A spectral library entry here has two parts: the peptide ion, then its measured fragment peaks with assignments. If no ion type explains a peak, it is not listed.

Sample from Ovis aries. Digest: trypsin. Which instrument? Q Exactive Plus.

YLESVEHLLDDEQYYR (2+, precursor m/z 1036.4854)
(175.119 | 49) "y1"
(215.139 | 14) "LE-CO internal"
(223.156 | 16) "HL-CO internal"
(243.134 | 21) "LE internal"
(249.160 | 54) "a2"
(251.149 | 13) "HL internal"
(277.155 | 30) "b2"
(406.197 | 25) "b3"
(475.219 | 22) "b4-H2O"
(629.299 | 20) "y4"
(676.320 | 16) "y10^2+"
(758.345 | 62) "y5"
(833.885 | 12) "y13^2+"
(858.401 | 27) "b7"
(873.371 | 49) "y6"
(971.477 | 12) "b8"
(988.401 | 55) "y7"
(1101.480 | 100) "y8"
(1214.569 | 79) "y9"
(1351.624 | 71) "y10"
(1462.669 | 16) "y11-H2O"
(1480.663 | 62) "y11"
(1579.730 | 19) "y12"
(1666.778 | 18) "y13"
(1667.795 | 21) "y13 isotope"
(1795.787 | 19) "y14"
Probability: 99%

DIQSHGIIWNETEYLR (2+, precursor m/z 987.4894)
(136.076 | 10) "immonium Y"
(159.091 | 6) "immonium W"
(175.119 | 24) "y1"
(195.087 | 6) "HG internal"
(197.103 | 5) "SH-CO internal"
(198.087 | 5) "QS-H2O internal"
(201.123 | 24) "a2"
(216.098 | 6) "QS internal"
(225.099 | 11) "SH internal"
(229.118 | 8) "b2"
(242.149 | 4) "IQ internal"
(244.093 | 5) "NE internal"
(282.119 | 10) "SHG internal"
(308.170 | 7) "HGI internal"
(357.178 | 16) "b3"
(395.202 | 7) "SHGI internal"
(421.255 | 6) "HGII internal"
(444.208 | 7) "b4"
(451.266 | 15) "y3"
(553.272 | 15) "a5"
(563.256 | 9) "b5-H2O"
(580.310 | 4) "y4"
(581.266 | 8) "b5"
(610.293 | 6) "a6"
(620.280 | 4) "b6-H2O"
(638.289 | 34) "b6"
(681.359 | 16) "y5"
(723.380 | 13) "a7"
(751.372 | 26) "b7"
(765.890 | 12) "y12^2+"
(810.401 | 9) "y6"
(864.459 | 14) "b8"
(864.928 | 5) "y14-NH3^2+"
(907.422 | 4) "y7-NH3"
(924.441 | 23) "y7"
(978.982 | 5) "parent-NH3^2+"
(1093.491 | 4) "y8-NH3"
(1110.521 | 71) "y8"
(1223.606 | 65) "y9"
(1336.694 | 25) "y10"
(1393.711 | 100) "y11"
(1530.771 | 24) "y12"
(1617.804 | 29) "y13"
Probability: 99%

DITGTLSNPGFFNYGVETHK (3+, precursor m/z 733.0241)
(155.082 | 9) "PG internal"
(159.077 | 6) "TG internal"
(187.144 | 13) "IT-CO internal"
(197.128 | 7) "IT-H2O internal"
(201.123 | 100) "a2"
(212.103 | 5) "NP internal"
(215.139 | 12) "IT internal"
(229.118 | 20) "b2"
(239.113 | 4) "TH internal"
(242.113 | 6) "TGT-H2O internal"
(260.124 | 5) "TGT internal"
(266.161 | 5) "y2-H2O"
(284.168 | 7) "y2"
(369.180 | 5) "b4-H2O"
(385.219 | 10) "y3"
(496.251 | 7) "y4-H2O"
(514.262 | 8) "y4"
(563.258 | 5) "PGFFN internal"
(652.337 | 5) "y6-H2O"
(670.353 | 22) "y6"
(698.339 | 16) "y12^2+"
(784.384 | 5) "b8-H2O"
(833.414 | 18) "y7"
(930.425 | 4) "y8-NH3"
(931.424 | 4) "y8-NH3 isotope"
(947.456 | 16) "y8"
(1094.523 | 22) "y9"
(1241.599 | 8) "y10"
(1298.620 | 10) "y11"
(1395.670 | 33) "y12"
Probability: 99%

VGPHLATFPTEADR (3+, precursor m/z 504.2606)
(110.072 | 33) "immonium H"
(120.081 | 100) "immonium F"
(129.102 | 41) "a2"
(175.119 | 53) "y1"
(344.667 | 15) "y6^2+"
(361.183 | 19) "y3"
(391.204 | 8) "b4"
(490.227 | 26) "y4"
(575.333 | 9) "b6"
(591.273 | 53) "y5"
(658.368 | 20) "b7-H2O"
(670.313 | 19) "y6-H2O"
(676.379 | 13) "b7"
(688.323 | 47) "y6"
(805.438 | 9) "b8-H2O"
(823.456 | 9) "b8"
Probability: 99%